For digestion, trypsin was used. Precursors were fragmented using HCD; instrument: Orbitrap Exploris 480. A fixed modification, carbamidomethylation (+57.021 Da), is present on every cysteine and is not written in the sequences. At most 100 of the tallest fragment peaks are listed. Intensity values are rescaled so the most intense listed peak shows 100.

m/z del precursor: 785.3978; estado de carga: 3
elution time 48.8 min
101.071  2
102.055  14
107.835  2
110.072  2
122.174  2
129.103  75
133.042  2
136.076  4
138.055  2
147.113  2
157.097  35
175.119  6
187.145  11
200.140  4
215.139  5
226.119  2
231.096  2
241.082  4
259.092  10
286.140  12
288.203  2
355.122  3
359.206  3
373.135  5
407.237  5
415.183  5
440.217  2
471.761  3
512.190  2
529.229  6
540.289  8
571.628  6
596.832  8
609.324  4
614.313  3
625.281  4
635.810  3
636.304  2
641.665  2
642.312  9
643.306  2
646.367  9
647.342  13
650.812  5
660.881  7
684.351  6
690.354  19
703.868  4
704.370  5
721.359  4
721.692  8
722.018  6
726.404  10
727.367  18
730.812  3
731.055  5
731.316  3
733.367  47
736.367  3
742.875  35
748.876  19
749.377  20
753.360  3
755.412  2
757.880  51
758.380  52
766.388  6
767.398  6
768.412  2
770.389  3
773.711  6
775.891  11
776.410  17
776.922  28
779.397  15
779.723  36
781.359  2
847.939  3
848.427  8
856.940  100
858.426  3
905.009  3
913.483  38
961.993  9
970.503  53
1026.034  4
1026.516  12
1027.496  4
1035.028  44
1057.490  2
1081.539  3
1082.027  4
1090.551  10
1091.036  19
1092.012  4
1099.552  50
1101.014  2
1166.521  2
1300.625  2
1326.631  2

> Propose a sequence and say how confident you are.
GVEENICTMKLHENIARPSR
Probability: 0.99

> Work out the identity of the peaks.
102.055 = immonium E | 110.072 = immonium H | 129.103 = a2+ | 133.042 = immonium C(cam) | 157.097 = b2+ | 175.119 = y1+ | 231.096 = int. EE-CO | 241.082 = int. EE-H2O | 259.092 = int. EE | 286.140 = b3+ | 359.206 = y3+ | 373.135 = int. EEN | 407.237 = y7++ | 415.183 = b4+ | 471.761 = y8++ | 529.229 = b5+ | 540.289 = y9++ | 596.832 = y10++ | 614.313 = a6+ | 625.281 = b6-NH3+ | 642.312 = b6+ | 660.881 = y11++ | 690.354 = y17+++ | 726.404 = y12++ | 733.367 = y18+++ | 766.388 = y19+++ | 768.412 = y13-NH3++ | 776.922 = y13++ | 779.397 = prec-H2O+++ | 779.723 = prec-NH3+++ | 847.939 = y14-H2O++ | 848.427 = y14-NH3++ | 856.940 = y14++ | 913.483 = y15++ | 961.993 = y16-NH3++ | 970.503 = y16++ | 1026.034 = y17-H2O++ | 1026.516 = y17-NH3++ | 1035.028 = y17++ | 1081.539 = b19-H2O++ | 1082.027 = b19-NH3++ | 1091.036 = y18-NH3++ | 1099.552 = y18++